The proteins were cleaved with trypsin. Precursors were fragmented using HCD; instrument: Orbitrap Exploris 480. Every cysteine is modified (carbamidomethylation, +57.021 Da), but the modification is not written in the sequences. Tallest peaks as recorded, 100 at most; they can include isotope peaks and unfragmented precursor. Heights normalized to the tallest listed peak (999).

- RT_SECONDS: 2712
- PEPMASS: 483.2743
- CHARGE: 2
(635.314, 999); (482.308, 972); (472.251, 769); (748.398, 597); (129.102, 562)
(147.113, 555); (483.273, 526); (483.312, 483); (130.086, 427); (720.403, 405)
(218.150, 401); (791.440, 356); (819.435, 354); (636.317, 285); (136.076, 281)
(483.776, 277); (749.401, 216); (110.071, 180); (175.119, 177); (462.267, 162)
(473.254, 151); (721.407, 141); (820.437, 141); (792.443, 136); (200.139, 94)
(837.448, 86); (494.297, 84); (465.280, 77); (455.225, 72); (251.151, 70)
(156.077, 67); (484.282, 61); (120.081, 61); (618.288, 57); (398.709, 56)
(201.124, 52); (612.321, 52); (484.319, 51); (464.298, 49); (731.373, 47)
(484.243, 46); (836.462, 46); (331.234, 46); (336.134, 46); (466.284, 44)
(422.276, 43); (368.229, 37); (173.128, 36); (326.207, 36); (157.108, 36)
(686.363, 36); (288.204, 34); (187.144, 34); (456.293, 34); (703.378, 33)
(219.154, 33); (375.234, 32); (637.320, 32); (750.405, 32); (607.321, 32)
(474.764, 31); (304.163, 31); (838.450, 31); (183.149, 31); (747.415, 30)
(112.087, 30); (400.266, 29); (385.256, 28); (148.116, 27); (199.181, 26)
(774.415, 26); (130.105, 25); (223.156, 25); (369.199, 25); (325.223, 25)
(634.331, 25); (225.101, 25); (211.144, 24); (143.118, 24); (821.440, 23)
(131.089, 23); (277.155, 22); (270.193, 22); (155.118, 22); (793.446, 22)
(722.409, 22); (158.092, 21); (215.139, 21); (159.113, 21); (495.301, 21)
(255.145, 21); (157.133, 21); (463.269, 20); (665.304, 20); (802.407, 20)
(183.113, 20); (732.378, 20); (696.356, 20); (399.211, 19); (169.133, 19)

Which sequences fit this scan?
{"RISDYLAK": "99%"}

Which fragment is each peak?
147.113 y1
218.150 y2
331.234 y3
494.297 y4
696.356 y6
270.193 b2
472.251 b4
635.314 b5
748.398 b6
819.435 b7
129.102 y1-H2O
130.086 y1-NH3
200.139 y2-H2O
201.124 y2-NH3
455.225 b4-NH3
618.288 b5-NH3
731.373 b6-NH3
802.407 b7-NH3
607.321 a5
720.403 a6
791.440 a7
474.764 parent-NH3++
483.273 parent++
277.155 YL internal
112.087 R-NH3 immonium
136.076 Y immonium
130.105 y1-H2O isotope
131.089 y1-NH3 isotope
148.116 y1 isotope
219.154 y2 isotope
473.254 b4 isotope
483.776 parent++ isotope
484.282 parent++ 2nd isotope
495.301 y4 isotope
636.317 b5 isotope
637.320 b5 2nd isotope
721.407 a6 isotope
722.409 a6 2nd isotope
732.378 b6-NH3 isotope
749.401 b6 isotope
750.405 b6 2nd isotope
792.443 a7 isotope
793.446 a7 2nd isotope
820.437 b7 isotope
821.440 b7 2nd isotope

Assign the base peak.
m/z 635.314 is identified as b5, representing the first 5 residues (RISDY), charge 1+.

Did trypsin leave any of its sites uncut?
1, C-terminal to R1.